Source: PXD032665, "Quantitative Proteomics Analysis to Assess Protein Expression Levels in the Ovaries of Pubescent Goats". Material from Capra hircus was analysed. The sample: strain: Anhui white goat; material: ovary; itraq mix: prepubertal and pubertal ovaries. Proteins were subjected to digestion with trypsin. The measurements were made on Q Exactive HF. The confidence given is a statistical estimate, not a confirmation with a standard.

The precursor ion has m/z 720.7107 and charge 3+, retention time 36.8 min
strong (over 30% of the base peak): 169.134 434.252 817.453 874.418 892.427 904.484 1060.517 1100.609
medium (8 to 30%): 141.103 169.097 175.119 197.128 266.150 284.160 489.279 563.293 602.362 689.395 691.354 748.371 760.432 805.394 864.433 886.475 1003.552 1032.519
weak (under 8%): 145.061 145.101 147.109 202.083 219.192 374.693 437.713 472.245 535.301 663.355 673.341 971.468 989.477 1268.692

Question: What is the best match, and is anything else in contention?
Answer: [+304.2054]-EEQGGSPAPVSGASLSNLR (99%)

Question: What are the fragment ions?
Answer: 175.119: y1 +R; 489.279: y4 +SNL; 602.362: y5 +L; 689.395: y6 +S; 760.432: y7 +A; 817.453: y8 +G; 904.484: y9 +S; 1003.552: y10 +V; 1100.609: y11 +P; 1268.692: y13 +PA; 434.252: b1 +[+304.2054]-E; 563.293: b2 +E; 691.354: b3 +Q; 748.371: b4 +G; 805.394: b5 +G; 892.427: b6 +S; 989.477: b7 +P; 1060.517: b8 +A; 472.245: y4-17; 886.475: y9-18; 673.341: b3-18; 874.418: b6-18; 971.468: b7-18; 535.301: a2; 663.355: a3; 864.433: a6; 1032.519: a8; 141.103: internal-PA-28; 145.061: internal-GS; 169.097: internal-PA; 169.134: internal-PV-28; 197.128: internal-PV; 202.083: internal-SN; 266.150: internal-PAP; 284.160: internal-PVS

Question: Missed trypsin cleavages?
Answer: Missed sites: 0.

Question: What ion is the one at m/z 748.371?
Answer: Ion: b4. m/z: 748.371. Corresponds to the first 4 residues (EEQG), charge 1+.